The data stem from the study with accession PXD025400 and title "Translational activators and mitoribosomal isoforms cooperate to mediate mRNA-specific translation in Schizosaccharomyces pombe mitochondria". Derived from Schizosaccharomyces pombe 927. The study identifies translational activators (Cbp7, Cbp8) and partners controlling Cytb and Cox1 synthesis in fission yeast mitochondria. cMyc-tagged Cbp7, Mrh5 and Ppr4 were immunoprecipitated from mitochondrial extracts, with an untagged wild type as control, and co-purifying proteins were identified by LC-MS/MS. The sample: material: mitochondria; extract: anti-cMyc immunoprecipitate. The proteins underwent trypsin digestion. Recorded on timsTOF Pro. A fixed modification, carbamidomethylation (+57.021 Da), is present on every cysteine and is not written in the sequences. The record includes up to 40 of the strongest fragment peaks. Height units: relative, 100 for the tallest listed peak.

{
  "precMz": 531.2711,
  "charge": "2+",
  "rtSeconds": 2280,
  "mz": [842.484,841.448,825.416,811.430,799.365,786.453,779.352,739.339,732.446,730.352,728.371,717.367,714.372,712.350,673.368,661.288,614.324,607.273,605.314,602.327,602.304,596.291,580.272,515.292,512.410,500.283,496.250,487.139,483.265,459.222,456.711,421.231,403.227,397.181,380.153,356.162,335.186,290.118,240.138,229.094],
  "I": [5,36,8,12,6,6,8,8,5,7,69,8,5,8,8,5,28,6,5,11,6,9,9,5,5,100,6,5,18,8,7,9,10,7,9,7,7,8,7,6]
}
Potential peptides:
1) GYLNNPAANK	0.99
Modifications: none
Calculated mass: 1060.5302 Da
Precursor mass error: -2.4 ppm
Intensity explained: 59%
Bonds covered: 6 of 9
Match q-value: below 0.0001
Protein match: Oxalate--CoA ligase (pcs60, O74976)
Position in protein: 366-375
Neutral mass: 1060.528 Da
Order not fixed by the main ion series: G1-Y2, A8-K10
Marked peaks: 403.227 is y4 | 500.283 is y5 | 614.324 is y6 | 728.371 is y7 | 841.448 is y8 | 421.231 is y8 2+ | 730.352 is b7 | 483.265 is y5-NH3 | 712.350 is b7-H2O | 229.094 is internal NN | 397.181 is internal NNPA